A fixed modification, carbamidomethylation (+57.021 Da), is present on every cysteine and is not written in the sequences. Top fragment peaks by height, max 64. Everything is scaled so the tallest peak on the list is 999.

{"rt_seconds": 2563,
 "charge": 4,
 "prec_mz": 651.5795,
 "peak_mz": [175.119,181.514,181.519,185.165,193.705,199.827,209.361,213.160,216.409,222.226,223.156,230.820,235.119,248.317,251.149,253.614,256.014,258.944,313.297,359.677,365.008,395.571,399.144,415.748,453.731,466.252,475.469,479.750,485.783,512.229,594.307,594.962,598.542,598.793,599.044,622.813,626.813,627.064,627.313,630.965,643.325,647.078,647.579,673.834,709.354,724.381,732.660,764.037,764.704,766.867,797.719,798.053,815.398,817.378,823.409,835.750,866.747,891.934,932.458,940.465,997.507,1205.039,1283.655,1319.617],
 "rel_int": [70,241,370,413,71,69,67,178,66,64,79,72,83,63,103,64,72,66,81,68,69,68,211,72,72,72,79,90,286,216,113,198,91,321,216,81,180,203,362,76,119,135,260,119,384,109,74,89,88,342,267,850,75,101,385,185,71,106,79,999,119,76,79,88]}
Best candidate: VLTCHIPHLDASCEPFARPLGGR, probable, 90%
Monoisotopic mass: 2602.2897 Da
Precursor error: -0.3 ppm
Share of listed intensity explained: 55%
Species: Chlamydomonas reinhardtii
Neutral mass: 2602.289 Da
Residues the ladder does not order: C4-I6, S12-E14, P15-G22
Ions assigned:
- y1, 175.119
- a2, 185.165
- b2, 213.160
- int(HI-CO), 223.156
- int(PH), 235.119
- int(HI), 251.149
- int(TCH), 399.144
- b8 2+, 479.750
- y9 2+, 485.783
- int(LTCH), 512.229
- y16 3+, 594.962
- y21 4+, 598.542
- y22 4+, 626.813
- y22 4+ isotope, 627.064
- y17 3+, 627.313
- p-H2O 4+, 647.078
- y12 2+, 673.834
- y13 2+, 709.354
- b6, 724.381
- y20 3+, 764.037
- y14 2+, 766.867
- y21 3+, 797.719
- b14 2+, 817.378
- y15 2+, 823.409
- y16 2+, 891.934
- y17 2+, 940.465

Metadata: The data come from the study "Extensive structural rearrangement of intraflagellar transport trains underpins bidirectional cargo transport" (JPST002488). Species sampled: Chlamydomonas reinhardtii. The sample: strain: CC-4422 (dhc1b-3, mt+); genotype: dhc1b-3 temperature-sensitive dynein-2 heavy chain mutant; material: cilia; treatment: 34 °C for 10 hours, in situ DSSO cross-linking; medium: Tris-acetate-phosphate (TAP); extract: DSSO cross-linked peptides, size exclusion chromatography fraction; fraction: SEC C4. enzyme=trypsin. Acquisition was done on Orbitrap Eclipse.